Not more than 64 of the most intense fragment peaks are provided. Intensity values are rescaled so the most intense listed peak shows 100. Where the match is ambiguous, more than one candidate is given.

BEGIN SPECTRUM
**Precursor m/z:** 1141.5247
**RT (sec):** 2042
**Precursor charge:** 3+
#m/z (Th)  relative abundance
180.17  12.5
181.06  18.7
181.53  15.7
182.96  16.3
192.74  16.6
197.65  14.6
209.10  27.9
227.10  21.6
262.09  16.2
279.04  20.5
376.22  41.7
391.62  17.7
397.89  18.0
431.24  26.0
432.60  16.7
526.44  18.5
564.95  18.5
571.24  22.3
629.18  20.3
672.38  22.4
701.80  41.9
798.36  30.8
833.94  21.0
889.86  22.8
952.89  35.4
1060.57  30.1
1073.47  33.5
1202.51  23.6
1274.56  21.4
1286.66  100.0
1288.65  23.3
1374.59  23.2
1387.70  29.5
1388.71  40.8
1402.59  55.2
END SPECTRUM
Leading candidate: HAHGPEITDDEAEFNDSGITPESEQNLITQK
Confidence: 0.90
Modifications: none; Chemical formula: C144H220N40O57; Error: -0.7 ppm; Bond coverage: 9 of 30; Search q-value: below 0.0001; Protein: Acriflavin resistance protein (Fjoh_4285, A5FBY4); Residues: 495-525; Organism: Flavobacterium johnsoniae; Residues the ladder does not order: H1-A2, H3-D10, A12-E13, F14-D16, S17-I19, P21-E22, S23-I28, T29-K31
Assignments: 209.10 -> b2, 227.10 -> internal PE, 376.22 -> y3, 571.24 -> internal PESEQ, 701.80 -> b13^2+, 889.86 -> b16^2+, 952.89 -> b18-H2O^2+, 1060.57 -> y9, 1073.47 -> b10, 1202.51 -> b11, 1286.66 -> y11, 1374.59 -> a13, 1387.70 -> y12, 1388.71 -> y12 isotope, 1402.59 -> b13

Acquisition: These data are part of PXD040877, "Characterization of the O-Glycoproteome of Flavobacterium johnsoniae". Species: Flavobacterium johnsoniae UW101. Sample conditions: strain: UW101; extract: SDS-PAGE gel bands, trypsin digest. The protease used was trypsin. The experiment used Orbitrap Fusion Lumos as its mass spectrometer.